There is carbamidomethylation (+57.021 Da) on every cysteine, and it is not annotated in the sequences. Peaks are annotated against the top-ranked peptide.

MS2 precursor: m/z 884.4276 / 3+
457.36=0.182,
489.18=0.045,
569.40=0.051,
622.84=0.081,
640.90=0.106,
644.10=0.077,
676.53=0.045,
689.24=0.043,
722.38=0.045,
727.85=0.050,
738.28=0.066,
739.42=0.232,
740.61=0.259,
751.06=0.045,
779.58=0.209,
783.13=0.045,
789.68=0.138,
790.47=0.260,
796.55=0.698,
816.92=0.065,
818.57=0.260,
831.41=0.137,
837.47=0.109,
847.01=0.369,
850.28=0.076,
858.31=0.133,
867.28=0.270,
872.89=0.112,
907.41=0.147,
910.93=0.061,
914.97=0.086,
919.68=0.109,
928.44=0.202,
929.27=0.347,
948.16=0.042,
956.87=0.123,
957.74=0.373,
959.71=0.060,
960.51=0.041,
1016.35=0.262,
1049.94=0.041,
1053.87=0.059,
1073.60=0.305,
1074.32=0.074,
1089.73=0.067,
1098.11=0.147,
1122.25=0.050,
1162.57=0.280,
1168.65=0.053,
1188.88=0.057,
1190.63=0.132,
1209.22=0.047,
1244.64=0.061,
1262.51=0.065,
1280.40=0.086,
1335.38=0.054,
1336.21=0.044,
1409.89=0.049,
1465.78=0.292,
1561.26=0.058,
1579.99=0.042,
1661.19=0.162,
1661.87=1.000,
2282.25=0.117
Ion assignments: y4 457.36; y7 739.42; y8 796.55; y9 959.71; y11 1073.60; b17(2+) 640.90; b18(2+) 676.53; b20 1465.78; b22(2+) 818.57; b23(2+) 847.01; b24(2+) 928.44; b25(2+) 956.87; b28(2+) 1098.11; b30(2+) 1190.63; y12-H2O 1168.65; b11-NH3 837.47; b12-H2O 907.41; b24-H2O(2+) 919.68; b25-H2O(2+) 948.16
Ranked matches:
1. GQQGPGGSGGAAAAAAAAGGLGGYGPGQQGPR (prob. 0.90)
Error: +0.5 ppm; Matched intensity: 38%; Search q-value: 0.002; Observed mass: 2650.261 Da

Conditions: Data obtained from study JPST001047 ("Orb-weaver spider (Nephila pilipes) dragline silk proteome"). The origin of the sample is Nephila pilipes. The sample: material: dragline silk. Digestion: trypsin. Mass spectrometer used: LTQ Orbitrap. Fragment m/z values are accurate only to about 0.5.